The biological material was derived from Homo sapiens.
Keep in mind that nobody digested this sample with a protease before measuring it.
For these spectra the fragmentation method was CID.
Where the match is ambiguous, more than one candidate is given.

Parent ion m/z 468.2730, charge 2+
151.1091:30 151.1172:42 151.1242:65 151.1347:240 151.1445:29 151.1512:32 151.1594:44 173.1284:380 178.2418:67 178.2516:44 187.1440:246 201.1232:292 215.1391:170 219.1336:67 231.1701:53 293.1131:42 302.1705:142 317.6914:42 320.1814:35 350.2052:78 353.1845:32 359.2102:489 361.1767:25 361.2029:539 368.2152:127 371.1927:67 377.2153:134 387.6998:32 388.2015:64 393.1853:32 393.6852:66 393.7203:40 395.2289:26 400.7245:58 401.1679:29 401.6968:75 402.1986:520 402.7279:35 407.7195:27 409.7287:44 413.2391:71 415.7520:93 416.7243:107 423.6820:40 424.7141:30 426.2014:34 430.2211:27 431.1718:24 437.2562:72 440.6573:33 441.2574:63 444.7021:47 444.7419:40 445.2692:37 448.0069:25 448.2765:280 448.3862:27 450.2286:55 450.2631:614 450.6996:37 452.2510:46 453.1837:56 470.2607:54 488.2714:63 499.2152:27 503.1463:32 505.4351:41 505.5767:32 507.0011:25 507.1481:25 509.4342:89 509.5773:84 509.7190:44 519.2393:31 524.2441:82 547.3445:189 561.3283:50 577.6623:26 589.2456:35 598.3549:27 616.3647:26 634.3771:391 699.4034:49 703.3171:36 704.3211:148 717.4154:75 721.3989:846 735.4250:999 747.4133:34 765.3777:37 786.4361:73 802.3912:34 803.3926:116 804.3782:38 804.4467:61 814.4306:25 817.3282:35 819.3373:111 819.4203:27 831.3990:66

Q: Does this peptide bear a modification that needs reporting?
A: Nope.

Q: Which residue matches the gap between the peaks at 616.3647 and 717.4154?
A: Taking the difference yields 101.0507, in agreement with threonine (T), residue mass 101.0477.

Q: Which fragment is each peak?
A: 219.1336 -> y2 +SL, 320.1814 -> y3 +T, 448.2765 -> y4 +K, 547.3445 -> y5 +V, 634.3771 -> y6 +S, 317.6914 -> y6++, 735.4250 -> y7 +T, 368.2152 -> y7++, 201.1232 -> b2 +SL, 302.1705 -> b3 +T, 488.2714 -> b5 +SV, 616.3647 -> b6 +K, 717.4154 -> b7 +T, 359.2102 -> b7++, 804.4467 -> b8 +S, 402.7279 -> b8++, 415.7520 -> y8-H2O++, 371.1927 -> b4-H2O, 470.2607 -> b5-H2O, 598.3549 -> b6-H2O, 699.4034 -> b7-H2O, 350.2052 -> b7-H2O++, 786.4361 -> b8-H2O, 393.7203 -> b8-H2O++, 173.1284 -> a2

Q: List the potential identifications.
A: SLTSVKTSL
Conf.: 0.99